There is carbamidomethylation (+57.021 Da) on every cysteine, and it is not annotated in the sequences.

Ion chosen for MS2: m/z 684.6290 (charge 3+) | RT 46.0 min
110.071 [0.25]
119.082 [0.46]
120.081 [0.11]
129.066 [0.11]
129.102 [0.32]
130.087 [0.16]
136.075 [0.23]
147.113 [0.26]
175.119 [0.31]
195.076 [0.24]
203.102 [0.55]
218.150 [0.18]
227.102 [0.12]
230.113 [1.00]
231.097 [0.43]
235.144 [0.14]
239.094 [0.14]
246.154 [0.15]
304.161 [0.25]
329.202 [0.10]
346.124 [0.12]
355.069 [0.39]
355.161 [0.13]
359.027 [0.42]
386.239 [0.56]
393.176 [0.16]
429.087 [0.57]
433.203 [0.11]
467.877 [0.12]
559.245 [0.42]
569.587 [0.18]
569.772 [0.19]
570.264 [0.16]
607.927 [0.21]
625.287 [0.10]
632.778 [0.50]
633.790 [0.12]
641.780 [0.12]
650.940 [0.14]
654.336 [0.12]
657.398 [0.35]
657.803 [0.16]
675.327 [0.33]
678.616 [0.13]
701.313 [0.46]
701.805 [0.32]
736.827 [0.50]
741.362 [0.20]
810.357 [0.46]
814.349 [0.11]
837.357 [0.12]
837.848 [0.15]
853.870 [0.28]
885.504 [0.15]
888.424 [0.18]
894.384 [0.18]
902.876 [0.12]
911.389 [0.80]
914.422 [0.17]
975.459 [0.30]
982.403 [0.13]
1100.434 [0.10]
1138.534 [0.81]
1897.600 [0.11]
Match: TEDSFAHFPSNRDDEER
Est. probability: 99%
Other candidates: none
Modified residues: none
Elemental formula: C85H122N26O34
Monoisotopic mass: 2050.8617 Da
Mass error: +1.7 ppm
Cleavages seen: 11 of 16
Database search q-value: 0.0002
Order not fixed by the main ion series: P9-D14
Peak labels: 911.389 y15^2, 203.102 a2, 736.827 y12^2, 632.778 y10^2, 810.357 y13^2, 701.313 y11^2, 231.097 b2, 559.245 y9^2, 175.119 y1, 853.870 y14^2, 110.071 imm H, 304.161 y2, 607.927 y15^3, 569.587 y14^3, 570.264 int(PSNRD), 650.940 y16^3, 678.616 parent-H2O^3, 346.124 b3, 902.876 y15-NH3^2, 120.081 imm F, 433.203 y3

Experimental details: The sample material stems from Marchantia polymorpha. Enzymatic digestion was performed using trypsin. Tandem mass spectra were obtained on Q Exactive Plus by means of HCD fragmentation.